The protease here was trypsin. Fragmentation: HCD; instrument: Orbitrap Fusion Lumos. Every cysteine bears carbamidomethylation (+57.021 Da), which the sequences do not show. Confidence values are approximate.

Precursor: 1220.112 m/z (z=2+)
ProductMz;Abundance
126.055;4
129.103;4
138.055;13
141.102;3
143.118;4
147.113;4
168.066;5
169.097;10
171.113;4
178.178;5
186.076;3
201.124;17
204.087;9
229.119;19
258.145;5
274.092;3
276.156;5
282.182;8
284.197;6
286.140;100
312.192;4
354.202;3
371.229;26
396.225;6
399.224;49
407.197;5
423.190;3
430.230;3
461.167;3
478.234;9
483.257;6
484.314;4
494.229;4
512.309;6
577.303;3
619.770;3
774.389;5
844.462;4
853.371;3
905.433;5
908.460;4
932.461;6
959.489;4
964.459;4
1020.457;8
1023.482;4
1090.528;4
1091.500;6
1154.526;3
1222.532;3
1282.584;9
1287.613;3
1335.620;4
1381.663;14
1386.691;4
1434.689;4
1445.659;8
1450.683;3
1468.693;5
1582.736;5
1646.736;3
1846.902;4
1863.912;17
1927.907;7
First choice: DIGLIPAINSPGHMDAM(+15.99)LVAMEK (prob. 0.98)
Elemental formula: C105H175N27O33S3 | Share of listed intensity explained: 76% | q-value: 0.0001 | Observed mass: 2438.209 Da
Fragment assignments: 129.103 y1-H2O, 141.102 int PA-CO, 143.118 int IG-CO, 147.113 y1, 169.097 int PA, 171.113 int IG, 201.124 a2, 229.119 b2, 258.145 a3, 276.156 y2, 282.182 int IPA, 284.197 int IGL, 286.140 b3, 371.229 a4, 396.225 int PAIN, 399.224 b4, 407.197 y3, 478.234 y4, 483.257 int PAINS, 484.314 a5, 512.309 b5, 577.303 y5, 844.462 y8-CH4SO, 908.460 y8, 932.461 y18-CH4SO^2, 959.489 y9-CH4SO, 964.459 y18^2, 1023.482 y9, 1090.528 y10-CH4SO, 1154.526 y10, 1381.663 y13-CH4SO, 1445.659 y13, 1468.693 y14-CH4SO, 1582.736 y15-CH4SO, 1646.736 y15, 1863.912 y18-CH4SO, 1927.907 y18